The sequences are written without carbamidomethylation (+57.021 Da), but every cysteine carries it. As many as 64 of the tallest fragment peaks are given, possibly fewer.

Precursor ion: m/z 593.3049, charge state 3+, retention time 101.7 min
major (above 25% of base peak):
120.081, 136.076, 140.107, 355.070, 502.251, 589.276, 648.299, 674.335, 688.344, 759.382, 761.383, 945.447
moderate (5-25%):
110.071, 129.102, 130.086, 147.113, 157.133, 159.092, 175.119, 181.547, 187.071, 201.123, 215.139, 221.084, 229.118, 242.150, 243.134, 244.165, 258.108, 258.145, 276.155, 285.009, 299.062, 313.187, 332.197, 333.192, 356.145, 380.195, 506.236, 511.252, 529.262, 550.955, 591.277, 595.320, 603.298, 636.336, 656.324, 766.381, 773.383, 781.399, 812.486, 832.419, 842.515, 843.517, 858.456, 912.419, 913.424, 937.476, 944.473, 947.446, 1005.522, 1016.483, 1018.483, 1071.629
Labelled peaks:
- y1, 147.113
- y2, 276.155
- y4, 502.251
- y5, 603.298
- y6, 674.335
- y7, 858.456
- y8, 1005.522
- b2, 313.187
- b4, 529.262
- b6, 773.383
- y1-18, 129.102
- y1-17, 130.086
- y2-18, 258.145
- y6-18, 656.324
- b4-18, 511.252
- a1, 157.133
- internal PEE, 356.145
- immonium F, 120.081
ID: K(+56.03)QSEPFFK(+56.03)ATPEEK
How sure: 85%
Lower-ranked matches: other (15%)
PTMs: propionylation on K1 and propionylation on K8
Error: -0.3 ppm
Cleavages seen: 9 of 13
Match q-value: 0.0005
From protein: Glucose-6-phosphate 1-dehydrogenase (G6PD, P11413)
Protein's organism: Homo sapiens
Precursor neutral mass: 1776.893 Da
Residues the ladder does not order: K1-Q2, S3-E4, P5-F6, P11-E12

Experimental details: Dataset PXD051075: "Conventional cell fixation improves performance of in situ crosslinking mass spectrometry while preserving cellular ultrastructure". Organisms in this study: Escherichia coli and Homo sapiens. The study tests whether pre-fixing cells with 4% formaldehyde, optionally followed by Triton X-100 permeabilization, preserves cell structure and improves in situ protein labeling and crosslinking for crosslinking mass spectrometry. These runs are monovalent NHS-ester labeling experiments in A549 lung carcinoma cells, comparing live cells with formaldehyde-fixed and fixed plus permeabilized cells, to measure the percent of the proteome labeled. The proteins were cleaved with trypsin. MS/MS on Orbitrap Eclipse, fragmentation by HCD.